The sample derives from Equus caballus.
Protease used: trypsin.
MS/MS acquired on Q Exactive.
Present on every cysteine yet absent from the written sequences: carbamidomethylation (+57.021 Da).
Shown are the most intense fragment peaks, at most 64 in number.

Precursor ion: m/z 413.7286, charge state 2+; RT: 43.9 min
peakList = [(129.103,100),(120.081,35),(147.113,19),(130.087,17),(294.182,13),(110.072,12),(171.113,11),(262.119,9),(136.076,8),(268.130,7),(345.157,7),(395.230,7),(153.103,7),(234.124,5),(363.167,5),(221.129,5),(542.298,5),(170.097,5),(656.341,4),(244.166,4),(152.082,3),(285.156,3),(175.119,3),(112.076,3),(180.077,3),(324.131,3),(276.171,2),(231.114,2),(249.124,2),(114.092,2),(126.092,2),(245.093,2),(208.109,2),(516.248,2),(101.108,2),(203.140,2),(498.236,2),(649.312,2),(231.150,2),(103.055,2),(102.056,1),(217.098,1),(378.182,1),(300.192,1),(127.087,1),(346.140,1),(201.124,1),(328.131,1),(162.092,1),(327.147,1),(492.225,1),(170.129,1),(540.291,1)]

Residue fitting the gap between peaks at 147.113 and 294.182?
gap=147.069; residue=phenylalanine (F); residue mass=147.068

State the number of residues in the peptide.
Residue count: 7.

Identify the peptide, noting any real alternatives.
IGNTFFK
Confidence: 90%

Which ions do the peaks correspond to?
mz,ion
101.108,imm(K)
120.081,imm(F)
129.103,y1-H2O
130.087,y1-NH3
147.113,y1
153.103,b2-H2O
171.113,b2
268.130,b3-NH3
276.171,y2-H2O
285.156,b3
294.182,y2
345.157,internal NTF-H2O
363.167,internal NTF
516.248,b5-NH3
542.298,y4
656.341,y5

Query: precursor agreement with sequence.
The theoretical value, m/z 413.7265, yields a relative error of +5.0 ppm.

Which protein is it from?
Peptidyl-prolyl cis-trans isomerase D (PPID, F7DFM9), residues 229 to 235.

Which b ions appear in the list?
b2 and b3.

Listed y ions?
y1, y2, y4 and y5.